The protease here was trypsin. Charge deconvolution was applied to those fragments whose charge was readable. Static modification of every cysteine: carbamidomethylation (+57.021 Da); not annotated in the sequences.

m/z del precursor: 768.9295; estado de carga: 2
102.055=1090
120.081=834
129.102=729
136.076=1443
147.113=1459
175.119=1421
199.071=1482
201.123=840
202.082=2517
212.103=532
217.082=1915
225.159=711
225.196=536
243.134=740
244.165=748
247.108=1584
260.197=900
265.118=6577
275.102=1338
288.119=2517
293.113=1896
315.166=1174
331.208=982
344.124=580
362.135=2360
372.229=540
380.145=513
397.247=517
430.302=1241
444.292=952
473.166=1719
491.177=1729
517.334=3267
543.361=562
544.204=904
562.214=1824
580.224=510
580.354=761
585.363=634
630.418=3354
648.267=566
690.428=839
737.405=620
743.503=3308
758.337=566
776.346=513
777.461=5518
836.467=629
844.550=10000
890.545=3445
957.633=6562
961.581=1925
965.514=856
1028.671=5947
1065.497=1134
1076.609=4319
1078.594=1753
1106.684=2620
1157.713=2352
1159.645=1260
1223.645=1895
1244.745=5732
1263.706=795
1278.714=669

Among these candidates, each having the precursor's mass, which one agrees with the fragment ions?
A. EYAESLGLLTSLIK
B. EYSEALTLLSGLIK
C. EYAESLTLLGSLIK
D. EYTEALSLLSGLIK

B

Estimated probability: 0.99
Marked peaks:
- y1 +K, 147.11
- y2 +I, 260.20
- y4 +GL, 430.30
- y5 +S, 517.33
- y6 +L, 630.42
- y7 +L, 743.50
- y8 +T, 844.55
- y9 +L, 957.63
- y10 +A, 1028.67
- y11 +E, 1157.71
- y12 +S, 1244.75
- b2 +EY, 293.11
- b3 +S, 380.15
- b5 +EA, 580.22
- y1-H2O, 129.10
- b2-H2O, 275.10
- b3-H2O, 362.14
- b4-H2O, 491.18
- b5-H2O, 562.21
- b7-H2O, 776.35
- a1, 102.06
- a2, 265.12
- int(SE-H2O), 199.07
- int(LS), 201.12
- int(SE), 217.08
- int(SEA), 288.12
- Imm-Y, 136.08